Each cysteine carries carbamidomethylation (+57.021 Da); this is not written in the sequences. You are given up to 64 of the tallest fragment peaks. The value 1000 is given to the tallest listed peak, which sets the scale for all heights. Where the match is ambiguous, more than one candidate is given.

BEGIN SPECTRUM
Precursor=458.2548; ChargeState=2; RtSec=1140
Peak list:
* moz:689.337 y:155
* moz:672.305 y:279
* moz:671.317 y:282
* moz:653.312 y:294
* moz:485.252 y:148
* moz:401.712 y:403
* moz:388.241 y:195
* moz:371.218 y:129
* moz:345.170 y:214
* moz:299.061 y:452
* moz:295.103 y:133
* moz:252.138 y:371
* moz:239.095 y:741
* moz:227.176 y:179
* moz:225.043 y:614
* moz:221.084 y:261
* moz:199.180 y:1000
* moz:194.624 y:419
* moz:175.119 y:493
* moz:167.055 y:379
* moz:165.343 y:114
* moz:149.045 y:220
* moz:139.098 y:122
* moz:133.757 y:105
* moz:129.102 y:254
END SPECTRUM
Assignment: IIADDGRR (98%)
Modifications: none
Elemental formula: C37H66N14O13
Monoisotopic mass: 914.4934 Da
Precursor mass error: +1.8 ppm
Bonds covered: 5 of 7
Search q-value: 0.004
Neutral mass: 914.495 Da
Annotated peaks: 175.119 y1 +R | 388.241 y3 +GR | 252.138 y4++ +D | 689.337 y6 +AD | 345.170 y6++ | 401.712 y7++ +I | 227.176 b2 +II | 371.218 y3-NH3 | 671.317 y6-H2O | 672.305 y6-NH3 | 199.180 a2

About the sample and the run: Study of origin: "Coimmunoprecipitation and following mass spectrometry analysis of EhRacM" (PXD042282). The sample derives from Entamoeba histolytica HM-1:IMSS. Conditions of this sample: strain: HM-1:IMSS; material: trophozoites; genotype: HA-EhRacM overexpression; treatment: DSP crosslinking; medium: BIS medium; extract: anti-HA co-immunoprecipitation eluate. Peptides were generated by digestion with trypsin. What were the spectra measured on? Orbitrap Fusion Lumos.